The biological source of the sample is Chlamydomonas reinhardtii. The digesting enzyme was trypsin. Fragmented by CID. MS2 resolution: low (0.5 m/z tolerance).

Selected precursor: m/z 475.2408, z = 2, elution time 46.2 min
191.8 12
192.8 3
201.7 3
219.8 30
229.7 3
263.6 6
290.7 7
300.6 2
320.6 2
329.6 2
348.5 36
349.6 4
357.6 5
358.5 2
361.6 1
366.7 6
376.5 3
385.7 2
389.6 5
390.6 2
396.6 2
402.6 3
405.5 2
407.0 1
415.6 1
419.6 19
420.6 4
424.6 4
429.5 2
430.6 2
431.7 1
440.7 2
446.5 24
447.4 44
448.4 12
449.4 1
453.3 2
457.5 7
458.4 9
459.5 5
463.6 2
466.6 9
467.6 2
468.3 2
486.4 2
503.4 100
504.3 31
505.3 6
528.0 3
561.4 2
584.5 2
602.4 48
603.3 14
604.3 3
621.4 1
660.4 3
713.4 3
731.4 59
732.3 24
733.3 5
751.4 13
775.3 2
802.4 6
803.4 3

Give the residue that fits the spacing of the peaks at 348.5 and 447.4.
Here the gap is 98.9, a match for valine (V) with its residue mass of 99.1.

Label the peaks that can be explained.
348.5 = b3, 446.5 = y4, 447.4 = b4, 448.4 = b4 M+1, 466.6 = parent-H2O++, 503.4 = y5, 602.4 = y6, 603.3 = y6 M+1, 660.4 = b7, 713.4 = y7-H2O, 731.4 = y7, 732.3 = y7 M+1

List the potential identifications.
{"FAEVGGVDR": 0.99}

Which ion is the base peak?
The m/z 503.4 peak is y5, meaning the last 5 residues (GGVDR), charge 1+.

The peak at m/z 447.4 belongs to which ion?
m/z 447.4: b4, the first 4 residues (FAEV), charge 1+.